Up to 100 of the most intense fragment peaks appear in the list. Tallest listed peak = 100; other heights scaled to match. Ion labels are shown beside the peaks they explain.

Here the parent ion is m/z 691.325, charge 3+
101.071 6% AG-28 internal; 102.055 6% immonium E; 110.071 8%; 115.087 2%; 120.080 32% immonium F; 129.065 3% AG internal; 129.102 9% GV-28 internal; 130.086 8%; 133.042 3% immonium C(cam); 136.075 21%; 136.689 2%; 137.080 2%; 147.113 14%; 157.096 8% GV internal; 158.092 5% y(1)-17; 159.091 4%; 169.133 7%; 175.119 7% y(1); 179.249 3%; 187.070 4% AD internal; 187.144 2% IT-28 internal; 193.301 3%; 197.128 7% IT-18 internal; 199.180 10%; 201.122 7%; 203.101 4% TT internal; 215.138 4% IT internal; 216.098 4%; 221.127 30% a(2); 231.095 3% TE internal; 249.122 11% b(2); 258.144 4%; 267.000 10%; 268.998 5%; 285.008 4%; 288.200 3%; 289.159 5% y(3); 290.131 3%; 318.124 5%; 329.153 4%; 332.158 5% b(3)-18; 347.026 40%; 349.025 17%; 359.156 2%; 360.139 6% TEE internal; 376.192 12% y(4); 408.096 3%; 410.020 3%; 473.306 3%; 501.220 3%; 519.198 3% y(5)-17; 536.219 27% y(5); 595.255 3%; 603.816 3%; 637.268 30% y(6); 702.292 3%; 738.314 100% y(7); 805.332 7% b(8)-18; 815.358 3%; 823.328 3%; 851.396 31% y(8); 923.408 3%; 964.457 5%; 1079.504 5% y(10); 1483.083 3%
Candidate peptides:
1. TFTEESAGVADLITTC[Carbamidomethyl]SGGR | 0.90
PTMs: carbamidomethylation on C16 | Formula: C85H138N24O34S | Monoisotopic mass: 2070.9528 Da | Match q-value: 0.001 | From protein: Glycerol-3-phosphate dehydrogenase [NAD(+)] (DASC09_022750, A0AAV5QKB5) | Precursor neutral mass: 2070.953 Da | Order taken from the database: T1-F2, T3-A10, D11-L12

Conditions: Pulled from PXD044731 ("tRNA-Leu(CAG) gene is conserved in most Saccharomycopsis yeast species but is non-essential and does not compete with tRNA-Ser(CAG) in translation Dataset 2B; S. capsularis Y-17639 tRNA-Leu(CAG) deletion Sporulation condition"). Derived from Saccharomycopsis capsularis. Sample conditions: strain: NRRL Y-17639; genotype: tRNA-Leu(CAG) deletion; material: cells; treatment: sporulation condition; medium: YM agar; time: 24 days at 25 °C. Cleaved with trypsin. MS used: Q Exactive. Peaks come from MaxQuant's processed lists, in which most multiply charged fragments are given as 1+.